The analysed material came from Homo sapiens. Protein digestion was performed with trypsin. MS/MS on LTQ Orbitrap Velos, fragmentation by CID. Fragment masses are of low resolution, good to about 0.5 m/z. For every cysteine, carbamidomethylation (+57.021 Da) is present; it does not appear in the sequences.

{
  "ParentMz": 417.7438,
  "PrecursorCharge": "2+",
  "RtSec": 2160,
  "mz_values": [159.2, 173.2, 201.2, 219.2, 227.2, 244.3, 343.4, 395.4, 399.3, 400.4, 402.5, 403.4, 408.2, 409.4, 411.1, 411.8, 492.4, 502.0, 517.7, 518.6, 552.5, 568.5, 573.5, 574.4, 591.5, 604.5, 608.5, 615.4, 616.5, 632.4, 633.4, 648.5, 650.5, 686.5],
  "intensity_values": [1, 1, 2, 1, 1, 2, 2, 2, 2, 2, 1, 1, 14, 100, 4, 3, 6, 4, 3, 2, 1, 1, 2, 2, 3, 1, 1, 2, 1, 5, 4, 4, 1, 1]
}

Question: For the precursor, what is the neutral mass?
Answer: The calculation (m/z − 1.00728) × 2 returns 833.473 Da.

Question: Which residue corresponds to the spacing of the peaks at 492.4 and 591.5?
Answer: The interval measures 99.1 and matches valine (V), residue mass 99.1.

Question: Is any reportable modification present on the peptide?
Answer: Yes. On the peptide: a heavy SILAC label on K7.

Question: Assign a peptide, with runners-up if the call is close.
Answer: WGVPIEK[+6.0201] [probable, 95%]

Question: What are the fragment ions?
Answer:
- 343.4: b3
- 395.4: y3
- 492.4: y4
- 591.5: y5
- 648.5: y6

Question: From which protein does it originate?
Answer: DNA topoisomerase 1 (TOP1, P11387), residues 736 to 742.

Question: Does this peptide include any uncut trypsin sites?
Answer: Zero.

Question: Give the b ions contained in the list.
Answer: b3.

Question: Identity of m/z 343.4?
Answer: For m/z 343.4, the assignment is b3: the first 3 residues (WGV), charge 1+.